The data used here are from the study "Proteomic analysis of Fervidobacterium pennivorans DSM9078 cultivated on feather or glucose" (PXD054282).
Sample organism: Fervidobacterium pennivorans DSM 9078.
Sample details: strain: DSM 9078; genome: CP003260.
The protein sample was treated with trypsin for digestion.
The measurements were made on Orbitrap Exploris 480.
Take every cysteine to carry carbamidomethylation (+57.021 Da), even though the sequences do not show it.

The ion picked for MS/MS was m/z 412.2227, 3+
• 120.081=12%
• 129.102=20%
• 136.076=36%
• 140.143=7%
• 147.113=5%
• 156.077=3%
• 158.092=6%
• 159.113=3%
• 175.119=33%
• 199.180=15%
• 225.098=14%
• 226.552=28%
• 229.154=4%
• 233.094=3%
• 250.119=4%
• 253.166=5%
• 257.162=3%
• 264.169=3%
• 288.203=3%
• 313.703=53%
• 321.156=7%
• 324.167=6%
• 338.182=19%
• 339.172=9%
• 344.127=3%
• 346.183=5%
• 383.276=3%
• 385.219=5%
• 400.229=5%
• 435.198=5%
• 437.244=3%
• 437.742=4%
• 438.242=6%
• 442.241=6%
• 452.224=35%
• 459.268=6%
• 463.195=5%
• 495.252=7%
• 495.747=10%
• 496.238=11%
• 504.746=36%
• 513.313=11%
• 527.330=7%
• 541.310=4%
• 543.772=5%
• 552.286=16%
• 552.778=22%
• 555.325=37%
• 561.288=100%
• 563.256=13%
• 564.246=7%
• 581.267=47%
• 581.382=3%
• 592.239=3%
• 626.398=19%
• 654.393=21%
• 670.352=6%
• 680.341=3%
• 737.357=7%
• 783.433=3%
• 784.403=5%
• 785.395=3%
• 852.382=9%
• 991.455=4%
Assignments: Imm-Y at 136.076, y1-NH3 at 158.092, y1 at 175.119, a2 at 199.180, y2-NH3 at 321.156, y2 at 338.182, b3 at 383.276, int. IRD at 385.219, y3-NH3 at 435.198, int. IRDG at 442.241, y3 at 452.224, y8-NH3++ at 496.238, y8++ at 504.746, a5 at 527.330, y9-H2O++ at 552.286, y9-NH3++ at 552.778, b5 at 555.325, y9++ at 561.288, y4-H2O at 563.256, y4-NH3 at 564.246, y4 at 581.267, a6 at 626.398, b6 at 654.393, y5 at 680.341, y6 at 737.357, b7 at 783.433, y7 at 852.382, y8-NH3 at 991.455
Rank 1: IIRDGVENYR
Chance of being right: 0.99
Mods: none; Precursor mass error: -0.3 ppm; Intensity explained: 66%; Bonds covered: 9 of 9; Neutral mass: 1233.646 Da; Residues the ladder does not order: none